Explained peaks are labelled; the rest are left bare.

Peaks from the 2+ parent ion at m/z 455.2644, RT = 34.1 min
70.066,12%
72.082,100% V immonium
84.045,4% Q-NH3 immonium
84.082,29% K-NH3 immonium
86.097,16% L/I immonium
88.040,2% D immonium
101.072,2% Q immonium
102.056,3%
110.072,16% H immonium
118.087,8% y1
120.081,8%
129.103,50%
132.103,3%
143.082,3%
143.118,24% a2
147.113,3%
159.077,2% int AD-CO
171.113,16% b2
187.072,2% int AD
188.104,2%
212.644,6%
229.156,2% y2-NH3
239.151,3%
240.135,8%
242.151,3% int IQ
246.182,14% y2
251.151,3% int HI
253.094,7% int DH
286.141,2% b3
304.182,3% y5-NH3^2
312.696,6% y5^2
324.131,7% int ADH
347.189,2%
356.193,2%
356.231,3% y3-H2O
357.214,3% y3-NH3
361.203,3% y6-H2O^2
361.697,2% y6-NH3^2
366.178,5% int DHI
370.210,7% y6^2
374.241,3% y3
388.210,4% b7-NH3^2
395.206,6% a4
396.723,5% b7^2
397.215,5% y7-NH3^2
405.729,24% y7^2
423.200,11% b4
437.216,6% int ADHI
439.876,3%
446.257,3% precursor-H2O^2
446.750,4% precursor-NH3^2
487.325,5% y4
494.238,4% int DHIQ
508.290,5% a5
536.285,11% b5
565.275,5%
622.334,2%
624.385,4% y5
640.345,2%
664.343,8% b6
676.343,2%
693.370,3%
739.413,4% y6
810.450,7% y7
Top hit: VADHIQKV (almost certain)
Modifications: none
Calculated mass: 908.5080 Da
Error: +6.9 ppm
Share of listed intensity explained: 77%
Cleavages seen: 7 of 7
Source protein: Coatomer subunit gamma-1 (COPG1, Q9Y678)
Location: 760-767
Species: Homo sapiens
Neutral mass: 908.514 Da
Order not fixed by the main ion series: none

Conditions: The analysed material came from Homo sapiens. Conditions of this sample: strain: HAP1; material: cultured cells; extract: HLA class I immunopeptides (W6/32 immunoprecipitation). Take into account that no protease digestion was applied to these peptides. Acquisition: HCD on Q Exactive HF.